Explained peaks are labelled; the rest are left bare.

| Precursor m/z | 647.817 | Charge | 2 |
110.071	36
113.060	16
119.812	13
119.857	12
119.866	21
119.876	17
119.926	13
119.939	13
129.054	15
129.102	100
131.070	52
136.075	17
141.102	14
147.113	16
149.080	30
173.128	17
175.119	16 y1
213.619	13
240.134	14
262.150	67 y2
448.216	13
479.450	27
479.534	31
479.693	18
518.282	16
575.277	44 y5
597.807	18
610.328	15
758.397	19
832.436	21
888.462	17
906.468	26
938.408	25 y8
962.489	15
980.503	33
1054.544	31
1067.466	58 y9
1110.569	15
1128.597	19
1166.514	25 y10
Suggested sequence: KVEFTDSPESR
Estimated confidence: very strong, 99%
Competing matches: none close
Elemental formula: C55H87N15O21
Cleavages seen: 6 of 10
Source protein: Pituitary homeobox 2 (PITX2, Q99697)
Taxon: Homo sapiens
Measured neutral mass: 1293.619 Da

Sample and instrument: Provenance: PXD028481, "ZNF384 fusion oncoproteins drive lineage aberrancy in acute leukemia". This one is from Homo sapiens. The enzyme used for digestion was trypsin. Fragmentation: HCD; instrument: Q Exactive.